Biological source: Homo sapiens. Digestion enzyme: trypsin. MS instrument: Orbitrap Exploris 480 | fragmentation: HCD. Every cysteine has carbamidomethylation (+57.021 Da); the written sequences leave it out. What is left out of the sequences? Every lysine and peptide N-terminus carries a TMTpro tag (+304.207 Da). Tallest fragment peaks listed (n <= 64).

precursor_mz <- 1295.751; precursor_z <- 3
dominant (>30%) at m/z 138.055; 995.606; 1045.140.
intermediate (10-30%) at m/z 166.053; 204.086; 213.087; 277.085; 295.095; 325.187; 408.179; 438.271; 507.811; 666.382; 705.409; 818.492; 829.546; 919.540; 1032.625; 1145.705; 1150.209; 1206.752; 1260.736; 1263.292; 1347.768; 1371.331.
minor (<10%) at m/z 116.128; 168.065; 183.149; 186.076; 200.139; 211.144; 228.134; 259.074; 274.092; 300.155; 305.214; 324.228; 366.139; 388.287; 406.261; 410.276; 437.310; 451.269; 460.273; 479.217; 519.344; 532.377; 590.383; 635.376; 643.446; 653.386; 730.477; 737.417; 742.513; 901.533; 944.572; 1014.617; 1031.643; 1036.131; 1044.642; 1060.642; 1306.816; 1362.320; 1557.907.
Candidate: TLADLTLLDSPIKVPLLLSEPINIIDALEM[Oxidation]
Match confidence: 99%
Modifications: oxidation on M30
Elemental formula: C165[13C]14H304N34[15N]4O53S
Calculated monoisotopic mass: 3884.2333 Da
Bond coverage: 22 of 29
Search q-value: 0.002
From protein: Apolipoprotein B-100 (APOB, P04114)
Residues: 2013-2042
Taxon: Homo sapiens
Precursor neutral mass: 3884.231 Da
Specificity: one end was not made by the enzyme
Annotation:
  166.053 y1
  183.149 internal PI-28
  200.139 internal IN-28
  211.144 internal PI
  228.134 internal IN
  277.085 y2-18
  295.095 y2
  300.155 internal LAD
  305.214 intact tag
  324.228 internal PLL
  325.187 internal PIN
  406.261 b1
  408.179 y3
  437.310 internal PLLL
  438.271 internal PINI
  479.217 y4
  519.344 b2
  532.377 internal KV
  590.383 b3
  643.446 internal PIK
  653.386 internal PLLLSE
  666.382 internal PINIID
  705.409 b4
  730.477 internal SPIK
  742.513 internal PIKV
  818.492 b5
  901.533 b6-18
  919.540 b6
  995.606 b13^2
  1014.617 b7-18
  1032.625 b7
  1036.131 b14-18^2
  1045.140 b14^2
  1145.705 b8
  1150.209 b16^2
  1206.752 b17^2
  1260.736 b9
  1263.292 b18^2
  1306.816 b19^2
  1347.768 b10
  1362.320 b20-18^2
  1371.331 b20^2
  1557.907 b12